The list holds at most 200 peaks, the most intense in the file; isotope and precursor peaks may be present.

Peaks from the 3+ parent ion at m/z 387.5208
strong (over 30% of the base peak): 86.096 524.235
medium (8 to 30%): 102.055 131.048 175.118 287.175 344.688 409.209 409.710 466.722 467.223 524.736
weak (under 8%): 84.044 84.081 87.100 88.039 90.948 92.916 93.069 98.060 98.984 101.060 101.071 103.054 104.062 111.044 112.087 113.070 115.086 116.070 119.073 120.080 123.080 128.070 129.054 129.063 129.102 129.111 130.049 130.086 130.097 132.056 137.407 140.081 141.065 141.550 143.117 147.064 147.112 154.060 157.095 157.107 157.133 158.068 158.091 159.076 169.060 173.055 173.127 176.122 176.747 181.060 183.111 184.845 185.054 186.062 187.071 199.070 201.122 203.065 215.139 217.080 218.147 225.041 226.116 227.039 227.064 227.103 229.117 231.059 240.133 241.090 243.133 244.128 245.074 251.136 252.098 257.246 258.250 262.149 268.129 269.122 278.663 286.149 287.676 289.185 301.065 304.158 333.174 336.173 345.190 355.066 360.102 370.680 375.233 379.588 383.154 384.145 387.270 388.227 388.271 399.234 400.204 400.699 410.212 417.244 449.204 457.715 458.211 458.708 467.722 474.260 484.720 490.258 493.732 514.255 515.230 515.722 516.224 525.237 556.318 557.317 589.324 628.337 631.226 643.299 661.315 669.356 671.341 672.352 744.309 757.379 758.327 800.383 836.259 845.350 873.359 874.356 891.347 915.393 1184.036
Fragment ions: 84.044 imm. E-H2O | 86.096 imm. L/I | 87.100 imm. L/I isotope | 88.039 imm. D | 102.055 imm. E | 112.087 imm. R-NH3 | 129.111 imm. R | 157.107 y1-H2O | 158.091 y1-NH3 | 175.118 y1 | 176.122 y1 isotope | 201.122 a2 | 203.065 int DD-CO | 215.139 int IE-CO | 217.080 int DE-CO | 227.064 int DE-H2O | 229.117 b2 | 231.059 int DD | 243.133 int IE | 245.074 int DE | 278.663 y4-NH3++ | 286.149 y2-H2O | 287.175 y4++ | 287.676 y4++ isotope | 304.158 y2 | 336.173 y5-NH3++ | 344.688 y5++ | 345.190 y5++ isotope | 360.102 int DDE | 399.234 y3-H2O | 400.204 y6-H2O++ | 400.699 y6-NH3++ | 409.209 y6++ | 409.710 y6++ isotope | 410.212 y6++ 2nd isotope | 417.244 y3 | 457.715 y7-H2O++ | 458.211 y7-NH3++ | 466.722 y7++ | 467.223 y7++ isotope | 467.722 y7++ 2nd isotope | 484.720 b8-H2O++ | 514.255 int EDRI | 515.230 y8-H2O++ | 515.722 y8-NH3++ | 516.224 y8-NH3++ isotope | 524.235 y8++ | 524.736 y8++ isotope | 525.237 y8++ 2nd isotope | 556.318 y4-NH3 | 557.317 y4-NH3 isotope | 671.341 y5-NH3 | 744.309 b6 | 800.383 y6-NH3
Proposed peptide: IDDEDRIER, 0.99
Modifications: none; Monoisotopic mass: 1159.5469 Da; Bond coverage: 8 of 8; From protein: Uncharacterized protein (NITMOv2_1100, A0A0K2G985); Protein's organism: Nitrospira moscoviensis; Precursor neutral mass: 1159.541 Da; Residues whose order the peaks leave open: none

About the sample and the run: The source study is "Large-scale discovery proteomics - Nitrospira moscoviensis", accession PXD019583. In terms of species, the sample is from Nitrospira moscoviensis. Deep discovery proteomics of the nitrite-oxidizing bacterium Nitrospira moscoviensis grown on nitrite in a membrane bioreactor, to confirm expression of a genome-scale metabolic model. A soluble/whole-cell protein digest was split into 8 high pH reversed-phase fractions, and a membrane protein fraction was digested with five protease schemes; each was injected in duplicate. The sample: run type: fraction series; strain: M-1; genome: NZ_CP011801.1; material: cells; medium: NOB mineral salts medium with nitrite; setting: membrane bioreactor, steady state; extract: soluble protein fraction, high pH reversed-phase fractionated; fraction: high pH fraction 1. Digestion: trypsin. Spectrometer: Q Exactive.